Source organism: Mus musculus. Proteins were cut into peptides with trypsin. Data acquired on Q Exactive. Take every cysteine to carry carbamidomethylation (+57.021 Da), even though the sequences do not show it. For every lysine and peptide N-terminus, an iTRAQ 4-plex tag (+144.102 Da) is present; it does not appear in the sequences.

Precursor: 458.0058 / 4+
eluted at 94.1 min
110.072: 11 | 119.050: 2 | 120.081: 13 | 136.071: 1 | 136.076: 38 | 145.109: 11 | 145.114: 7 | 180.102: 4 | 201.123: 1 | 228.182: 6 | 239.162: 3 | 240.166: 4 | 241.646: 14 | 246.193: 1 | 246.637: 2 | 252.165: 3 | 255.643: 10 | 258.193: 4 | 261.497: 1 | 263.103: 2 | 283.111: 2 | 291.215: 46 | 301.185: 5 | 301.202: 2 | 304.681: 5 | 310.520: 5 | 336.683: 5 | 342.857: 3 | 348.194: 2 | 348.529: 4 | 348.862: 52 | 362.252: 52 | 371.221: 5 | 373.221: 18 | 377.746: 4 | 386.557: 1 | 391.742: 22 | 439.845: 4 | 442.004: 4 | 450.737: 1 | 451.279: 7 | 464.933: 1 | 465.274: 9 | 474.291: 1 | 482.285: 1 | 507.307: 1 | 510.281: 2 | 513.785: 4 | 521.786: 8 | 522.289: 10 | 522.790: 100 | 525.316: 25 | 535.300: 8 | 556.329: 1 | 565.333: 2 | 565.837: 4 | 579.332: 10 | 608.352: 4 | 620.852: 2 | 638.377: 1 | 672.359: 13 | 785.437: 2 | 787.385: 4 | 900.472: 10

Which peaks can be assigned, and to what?
y1 +K at 291.215, y2 +A at 362.252, y3 +Y at 525.316, y4++ +M[+15.9949] at 336.683, y5 +L at 785.437, y6++ +D at 450.737, b1 +L at 258.193, b2 +D at 373.221, b3 +H at 510.281, b3++ at 255.643, b4++ +K at 391.742, b4+++ at 261.497, b5++ +F at 465.274, b5+++ at 310.520, b6++ +D at 522.790, b6+++ at 348.862, b7++ +L at 579.332, b7+++ at 386.557, y3-H2O at 507.307, y4-CH4SO at 608.352, y4-CH4SO++ at 304.681, b3-H2O++ at 246.637, b6-H2O++ at 513.785, a3 at 482.285, parent-CH4SO++++ at 442.004, internal FD at 263.103, internal KFD at 535.300, internal DHKF at 672.359, immonium H at 110.072, immonium F at 120.081, immonium Y at 136.076, whole tag at 145.109

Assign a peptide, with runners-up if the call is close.
LDHKFDLM[+15.9949]YAK
Estimated confidence: secure
Also possible: none in contention

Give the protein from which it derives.
Tubulin alpha chain-like 3 (Tubal3, Q3UX10), residues 398 to 408 (shared; other genes: 7).

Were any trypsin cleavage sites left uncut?
Number missed: 1, directly after K4.